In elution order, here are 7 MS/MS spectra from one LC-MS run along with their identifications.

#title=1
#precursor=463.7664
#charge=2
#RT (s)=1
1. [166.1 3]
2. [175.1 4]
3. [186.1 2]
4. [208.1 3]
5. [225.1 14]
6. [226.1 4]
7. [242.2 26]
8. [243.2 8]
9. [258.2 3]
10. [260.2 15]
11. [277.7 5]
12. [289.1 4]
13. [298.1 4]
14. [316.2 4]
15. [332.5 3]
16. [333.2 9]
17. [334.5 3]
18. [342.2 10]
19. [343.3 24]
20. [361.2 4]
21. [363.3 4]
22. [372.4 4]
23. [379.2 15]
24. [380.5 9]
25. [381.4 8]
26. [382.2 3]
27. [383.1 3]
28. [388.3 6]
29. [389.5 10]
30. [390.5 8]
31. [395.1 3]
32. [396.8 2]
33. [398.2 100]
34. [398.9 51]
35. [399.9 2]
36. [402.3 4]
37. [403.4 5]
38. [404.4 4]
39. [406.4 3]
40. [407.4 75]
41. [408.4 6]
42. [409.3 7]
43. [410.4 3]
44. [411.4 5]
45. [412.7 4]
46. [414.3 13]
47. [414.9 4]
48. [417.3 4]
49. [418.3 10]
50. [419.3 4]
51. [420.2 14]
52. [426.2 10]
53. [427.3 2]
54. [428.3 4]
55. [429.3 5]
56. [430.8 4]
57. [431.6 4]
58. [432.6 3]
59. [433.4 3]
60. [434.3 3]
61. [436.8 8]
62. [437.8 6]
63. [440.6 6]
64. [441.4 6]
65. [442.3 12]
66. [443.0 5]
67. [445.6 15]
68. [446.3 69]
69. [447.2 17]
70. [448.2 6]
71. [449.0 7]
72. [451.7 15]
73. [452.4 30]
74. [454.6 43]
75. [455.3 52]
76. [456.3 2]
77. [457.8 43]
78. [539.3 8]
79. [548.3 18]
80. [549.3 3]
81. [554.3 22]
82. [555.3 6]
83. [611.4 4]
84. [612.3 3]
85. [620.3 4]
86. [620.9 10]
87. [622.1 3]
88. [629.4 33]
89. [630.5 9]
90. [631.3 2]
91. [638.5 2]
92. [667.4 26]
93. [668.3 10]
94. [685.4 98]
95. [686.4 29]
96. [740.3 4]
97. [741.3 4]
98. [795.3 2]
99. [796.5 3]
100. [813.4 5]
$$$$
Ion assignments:
* 260.2 = y_2
* 388.3 = y_3
* 548.3 = y_4
* 685.4 = y_5
* 343.3 = y_5++
* 813.4 = y_6
* 407.4 = y_6++
* 242.2 = b_2
* 379.2 = b_3
* 539.3 = b_4
* 667.4 = b_5
* 398.2 = b_6++
* 225.1 = b_2-NH3
* 361.2 = b_3-H2O
* 454.6 = precursor-H2O++
* 549.3 = y_4 iso1
* 686.4 = y_5 iso1
Best hit: IQHC(cam)KKL - almost certain, 99%
Modifications: carbamidomethylation on C4; Specificity: one end was not made by the enzyme

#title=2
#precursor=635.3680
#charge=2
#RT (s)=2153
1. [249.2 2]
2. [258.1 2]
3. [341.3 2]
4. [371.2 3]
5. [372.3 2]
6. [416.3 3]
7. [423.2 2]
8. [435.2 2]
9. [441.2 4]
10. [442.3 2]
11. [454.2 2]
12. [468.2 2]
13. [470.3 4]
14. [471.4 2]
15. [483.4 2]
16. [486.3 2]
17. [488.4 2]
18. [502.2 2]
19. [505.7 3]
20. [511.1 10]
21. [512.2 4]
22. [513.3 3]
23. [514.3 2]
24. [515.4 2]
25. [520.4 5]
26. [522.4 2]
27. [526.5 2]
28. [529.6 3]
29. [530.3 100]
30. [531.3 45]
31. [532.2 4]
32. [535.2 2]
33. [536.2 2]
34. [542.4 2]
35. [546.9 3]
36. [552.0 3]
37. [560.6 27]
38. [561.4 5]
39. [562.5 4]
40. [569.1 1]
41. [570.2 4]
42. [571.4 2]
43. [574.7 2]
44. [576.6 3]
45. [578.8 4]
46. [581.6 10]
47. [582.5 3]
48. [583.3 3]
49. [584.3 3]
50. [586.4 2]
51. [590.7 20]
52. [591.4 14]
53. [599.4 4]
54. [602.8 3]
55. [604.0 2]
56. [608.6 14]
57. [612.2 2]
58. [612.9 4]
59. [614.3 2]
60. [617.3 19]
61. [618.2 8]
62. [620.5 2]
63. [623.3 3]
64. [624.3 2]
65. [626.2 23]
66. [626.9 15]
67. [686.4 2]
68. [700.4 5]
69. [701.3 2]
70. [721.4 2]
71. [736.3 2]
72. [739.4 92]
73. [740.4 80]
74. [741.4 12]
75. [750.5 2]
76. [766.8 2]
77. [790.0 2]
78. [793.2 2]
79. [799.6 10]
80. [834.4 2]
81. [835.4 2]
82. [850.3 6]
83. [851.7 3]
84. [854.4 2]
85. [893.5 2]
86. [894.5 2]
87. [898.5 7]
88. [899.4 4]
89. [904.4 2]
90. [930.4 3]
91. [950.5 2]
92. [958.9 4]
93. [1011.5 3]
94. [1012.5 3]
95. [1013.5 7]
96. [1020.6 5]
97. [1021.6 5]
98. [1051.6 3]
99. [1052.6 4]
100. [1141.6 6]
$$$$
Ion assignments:
* 416.3 = y_3
* 700.4 = y_6
* 799.6 = y_7
* 898.5 = y_8
* 1013.5 = y_9
* 1141.6 = y_10
* 626.2 = precursor-H2O++
* 701.3 = y_6 iso1
* 899.4 = y_8 iso1
Best hit: KQDVVNAVRQL - highly likely, 90%
Modifications: none; Specificity: one end was not made by the enzyme

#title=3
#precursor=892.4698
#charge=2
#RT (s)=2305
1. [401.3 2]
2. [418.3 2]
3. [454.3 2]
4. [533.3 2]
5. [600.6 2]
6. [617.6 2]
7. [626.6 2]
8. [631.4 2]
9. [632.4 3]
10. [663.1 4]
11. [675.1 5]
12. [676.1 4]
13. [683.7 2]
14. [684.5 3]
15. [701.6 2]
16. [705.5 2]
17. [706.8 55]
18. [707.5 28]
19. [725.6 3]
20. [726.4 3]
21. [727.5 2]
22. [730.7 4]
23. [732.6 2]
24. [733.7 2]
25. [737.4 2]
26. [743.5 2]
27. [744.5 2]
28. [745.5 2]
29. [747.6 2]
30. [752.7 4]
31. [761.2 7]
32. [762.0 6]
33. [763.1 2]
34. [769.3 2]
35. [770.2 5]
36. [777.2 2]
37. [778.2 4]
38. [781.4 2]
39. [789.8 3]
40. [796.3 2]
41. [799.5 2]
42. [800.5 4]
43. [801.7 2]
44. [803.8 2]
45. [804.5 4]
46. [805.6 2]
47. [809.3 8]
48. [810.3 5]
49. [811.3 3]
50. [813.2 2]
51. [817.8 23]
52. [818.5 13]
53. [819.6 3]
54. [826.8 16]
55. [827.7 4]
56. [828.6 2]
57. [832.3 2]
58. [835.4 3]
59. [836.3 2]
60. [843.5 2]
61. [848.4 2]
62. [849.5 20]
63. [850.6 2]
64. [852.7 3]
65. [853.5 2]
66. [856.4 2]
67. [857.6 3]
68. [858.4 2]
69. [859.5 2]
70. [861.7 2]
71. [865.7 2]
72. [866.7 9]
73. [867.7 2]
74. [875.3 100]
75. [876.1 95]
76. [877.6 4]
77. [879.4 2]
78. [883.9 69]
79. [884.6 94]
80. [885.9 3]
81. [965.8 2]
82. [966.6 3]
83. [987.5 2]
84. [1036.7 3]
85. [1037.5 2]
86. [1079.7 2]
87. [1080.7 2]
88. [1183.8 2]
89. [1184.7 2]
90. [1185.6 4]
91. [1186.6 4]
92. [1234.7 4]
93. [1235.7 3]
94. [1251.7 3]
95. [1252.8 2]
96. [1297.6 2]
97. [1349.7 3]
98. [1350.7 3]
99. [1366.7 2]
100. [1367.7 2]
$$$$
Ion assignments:
* 533.3 = y_5
* 818.5 = y_8
* 875.3 = y_9
* 1185.6 = y_12
* 966.6 = b_9
* 1251.7 = b_12
* 1366.7 = b_13
* 826.8 = b_16++
* 1234.7 = b_12-NH3
* 1349.7 = b_13-NH3
* 883.9 = precursor-H2O++
* 819.6 = y_8 iso1
* 1186.6 = y_12 iso1
* 1235.7 = b_12-NH3 iso1
* 1252.8 = b_12 iso1
* 1367.7 = b_13 iso1
Best hit: QTKIQGPRGLGDDTALN - almost certain, 99%
Modifications: none; Specificity: one end was not made by the enzyme

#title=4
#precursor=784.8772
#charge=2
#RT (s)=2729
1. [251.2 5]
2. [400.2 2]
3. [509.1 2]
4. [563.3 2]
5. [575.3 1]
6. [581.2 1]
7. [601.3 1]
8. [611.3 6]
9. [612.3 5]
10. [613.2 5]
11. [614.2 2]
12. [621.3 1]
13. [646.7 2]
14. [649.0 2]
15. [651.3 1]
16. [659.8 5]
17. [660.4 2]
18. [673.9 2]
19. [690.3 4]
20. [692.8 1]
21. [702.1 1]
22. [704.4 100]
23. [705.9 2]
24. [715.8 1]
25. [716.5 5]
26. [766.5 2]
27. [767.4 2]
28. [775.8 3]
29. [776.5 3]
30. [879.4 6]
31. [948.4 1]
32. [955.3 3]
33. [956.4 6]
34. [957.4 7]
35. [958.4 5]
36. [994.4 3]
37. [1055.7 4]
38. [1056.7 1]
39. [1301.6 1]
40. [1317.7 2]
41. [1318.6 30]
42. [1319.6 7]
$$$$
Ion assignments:
* 621.3 = y_5
* 879.4 = y_7
* 994.4 = y_8
* 611.3 = y_10++
* 1318.6 = y_11
* 659.8 = y_11++
* 716.5 = y_12++
* 251.2 = b_2
* 690.3 = b_6
* 948.4 = b_8
* 775.8 = precursor-H2O++
* 1319.6 = y_11 iso1
Best hit: HLPNLN(deam)EEQRNGF - almost certain, 98%
Modifications: deamidation on N6

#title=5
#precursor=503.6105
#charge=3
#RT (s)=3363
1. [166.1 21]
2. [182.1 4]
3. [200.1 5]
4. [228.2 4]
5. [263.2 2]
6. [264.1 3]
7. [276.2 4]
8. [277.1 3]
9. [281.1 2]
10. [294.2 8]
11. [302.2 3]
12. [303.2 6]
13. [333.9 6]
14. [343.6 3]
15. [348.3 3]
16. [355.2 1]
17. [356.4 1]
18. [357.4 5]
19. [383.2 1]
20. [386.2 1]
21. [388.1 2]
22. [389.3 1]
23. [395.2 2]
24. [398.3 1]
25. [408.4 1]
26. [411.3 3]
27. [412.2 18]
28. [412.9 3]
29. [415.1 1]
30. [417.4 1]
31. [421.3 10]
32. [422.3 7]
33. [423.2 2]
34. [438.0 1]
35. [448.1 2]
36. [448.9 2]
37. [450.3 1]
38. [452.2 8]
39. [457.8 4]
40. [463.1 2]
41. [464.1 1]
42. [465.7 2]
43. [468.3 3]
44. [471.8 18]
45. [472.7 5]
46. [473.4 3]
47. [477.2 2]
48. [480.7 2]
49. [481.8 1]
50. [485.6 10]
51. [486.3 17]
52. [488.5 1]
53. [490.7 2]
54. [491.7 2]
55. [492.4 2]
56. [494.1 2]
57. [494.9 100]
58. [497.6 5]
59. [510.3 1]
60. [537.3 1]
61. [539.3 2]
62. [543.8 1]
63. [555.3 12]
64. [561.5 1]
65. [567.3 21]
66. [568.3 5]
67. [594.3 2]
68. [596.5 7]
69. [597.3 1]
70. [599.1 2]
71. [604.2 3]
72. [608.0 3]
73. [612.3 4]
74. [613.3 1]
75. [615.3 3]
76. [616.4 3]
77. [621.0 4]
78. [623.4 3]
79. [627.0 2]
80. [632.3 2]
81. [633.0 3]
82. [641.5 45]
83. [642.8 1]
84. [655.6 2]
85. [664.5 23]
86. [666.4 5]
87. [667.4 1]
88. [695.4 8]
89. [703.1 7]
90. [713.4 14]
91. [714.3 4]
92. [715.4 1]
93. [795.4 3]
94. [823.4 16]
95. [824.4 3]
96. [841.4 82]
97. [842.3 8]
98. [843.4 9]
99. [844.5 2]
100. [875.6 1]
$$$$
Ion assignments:
* 182.1 = y_1
* 567.3 = y_5
* 666.4 = y_6
* 333.9 = y_6++
* 795.4 = y_7
* 641.5 = y_11++
* 228.2 = b_2
* 615.3 = b_5
* 843.4 = b_7
* 471.8 = b_8++
* 608.0 = b_11++
* 664.5 = b_12++
* 200.1 = a_2
* 568.3 = y_5 iso1
* 667.4 = y_6 iso1
* 844.5 = b_7 iso1
Best hit: NIC(cam)KVVEVGSKIY - almost certain, 99%
Modifications: carbamidomethylation on C3; Specificity: one end was not made by the enzyme

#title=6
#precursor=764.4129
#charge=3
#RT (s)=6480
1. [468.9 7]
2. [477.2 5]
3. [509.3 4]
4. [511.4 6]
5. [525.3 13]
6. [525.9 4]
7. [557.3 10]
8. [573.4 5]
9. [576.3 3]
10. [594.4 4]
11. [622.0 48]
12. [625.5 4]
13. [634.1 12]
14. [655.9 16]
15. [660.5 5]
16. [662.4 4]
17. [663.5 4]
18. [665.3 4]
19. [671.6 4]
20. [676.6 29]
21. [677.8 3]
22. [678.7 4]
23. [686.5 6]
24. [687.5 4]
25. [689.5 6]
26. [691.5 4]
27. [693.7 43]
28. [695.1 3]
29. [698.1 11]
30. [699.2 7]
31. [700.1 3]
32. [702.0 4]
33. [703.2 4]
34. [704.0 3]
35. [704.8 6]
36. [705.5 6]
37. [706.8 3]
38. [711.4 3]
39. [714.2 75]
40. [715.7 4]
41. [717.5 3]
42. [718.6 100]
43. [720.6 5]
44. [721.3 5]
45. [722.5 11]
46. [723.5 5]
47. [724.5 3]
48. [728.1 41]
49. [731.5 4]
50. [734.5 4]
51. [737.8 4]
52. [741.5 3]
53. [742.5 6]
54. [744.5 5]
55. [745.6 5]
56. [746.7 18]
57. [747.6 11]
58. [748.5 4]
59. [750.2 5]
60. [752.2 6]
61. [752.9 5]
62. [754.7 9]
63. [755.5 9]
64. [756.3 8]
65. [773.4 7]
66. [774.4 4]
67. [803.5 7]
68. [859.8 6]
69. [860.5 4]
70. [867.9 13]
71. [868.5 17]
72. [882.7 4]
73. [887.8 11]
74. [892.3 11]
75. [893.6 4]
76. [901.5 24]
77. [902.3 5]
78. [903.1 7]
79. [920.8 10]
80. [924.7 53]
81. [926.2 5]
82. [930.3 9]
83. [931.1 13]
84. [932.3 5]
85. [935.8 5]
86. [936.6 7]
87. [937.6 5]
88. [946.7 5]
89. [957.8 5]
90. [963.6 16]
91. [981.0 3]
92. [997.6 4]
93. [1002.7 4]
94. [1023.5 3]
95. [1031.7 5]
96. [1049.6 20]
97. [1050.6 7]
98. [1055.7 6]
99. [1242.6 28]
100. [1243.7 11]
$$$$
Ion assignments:
* 686.5 = y_6
* 1242.6 = y_12
* 622.0 = y_12++
* 867.9 = y_17++
* 557.3 = b_5
* 936.6 = b_9
* 1049.6 = b_10
* 525.3 = b_10++
* 698.1 = y_14-H2O++ or y_20+++
* 937.6 = b_9 iso1
* 1050.6 = b_10 iso1
* 1243.7 = y_12 iso1
Best hit: SLKVEPPQGIPGDDTALN(deam)GIRL - highly likely, 85%
Modifications: deamidation on N18

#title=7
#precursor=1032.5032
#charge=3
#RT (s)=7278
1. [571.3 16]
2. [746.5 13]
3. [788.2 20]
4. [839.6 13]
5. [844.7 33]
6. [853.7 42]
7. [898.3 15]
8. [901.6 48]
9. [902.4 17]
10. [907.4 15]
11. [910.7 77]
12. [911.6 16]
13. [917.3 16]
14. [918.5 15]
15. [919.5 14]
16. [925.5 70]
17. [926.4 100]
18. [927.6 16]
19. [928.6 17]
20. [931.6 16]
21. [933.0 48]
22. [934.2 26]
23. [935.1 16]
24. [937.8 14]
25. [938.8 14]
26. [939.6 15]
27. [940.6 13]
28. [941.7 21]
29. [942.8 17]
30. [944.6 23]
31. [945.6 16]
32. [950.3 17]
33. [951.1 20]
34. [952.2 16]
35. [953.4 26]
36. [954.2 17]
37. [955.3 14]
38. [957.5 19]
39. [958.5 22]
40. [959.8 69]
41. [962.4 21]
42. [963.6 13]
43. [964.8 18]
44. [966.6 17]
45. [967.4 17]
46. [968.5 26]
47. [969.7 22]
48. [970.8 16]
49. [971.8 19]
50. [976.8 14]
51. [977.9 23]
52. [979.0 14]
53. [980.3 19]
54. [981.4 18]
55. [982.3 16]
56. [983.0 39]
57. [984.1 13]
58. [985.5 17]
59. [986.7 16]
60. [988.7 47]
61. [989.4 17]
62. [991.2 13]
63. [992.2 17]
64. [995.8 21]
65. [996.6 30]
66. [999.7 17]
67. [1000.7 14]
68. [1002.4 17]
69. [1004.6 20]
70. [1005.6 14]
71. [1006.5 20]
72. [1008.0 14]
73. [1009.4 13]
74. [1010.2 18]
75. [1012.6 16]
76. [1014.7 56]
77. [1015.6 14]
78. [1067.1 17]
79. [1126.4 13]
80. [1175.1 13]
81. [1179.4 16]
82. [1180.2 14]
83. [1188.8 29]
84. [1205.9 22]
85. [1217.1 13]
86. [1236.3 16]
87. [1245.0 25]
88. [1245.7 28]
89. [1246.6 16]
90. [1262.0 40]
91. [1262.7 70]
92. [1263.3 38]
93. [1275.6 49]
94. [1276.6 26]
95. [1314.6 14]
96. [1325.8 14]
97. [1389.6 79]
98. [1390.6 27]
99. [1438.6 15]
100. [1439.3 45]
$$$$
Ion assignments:
* 962.4 = y_9
* 1389.6 = y_13
* 746.5 = b_15++
* 853.7 = b_17++
* 910.7 = b_18++
* 1009.4 = b_20++
* 1067.1 = b_21++
* 1245.0 = b_25++
* 1438.6 = b_28++
* 1275.6 = y_12 or b_13
* 963.6 = y_9 iso1
* 1390.6 = y_13 iso1
Best hit: IGGEFVDAEGAKTSETINPTDGSVIC(cam)QVSL at M+1 - highly likely, 90%
Modifications: carbamidomethylation on C26

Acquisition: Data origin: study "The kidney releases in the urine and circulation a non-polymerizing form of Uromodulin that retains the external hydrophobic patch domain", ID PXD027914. Sample: Homo sapiens. The sample: method: Orbitrap Fusion Lumos, chymotrypsin digest, CID. Digested with chymotrypsin. Fragmentation = CID. Low-resolution MS/MS; allow 0.5 m/z on fragment masses.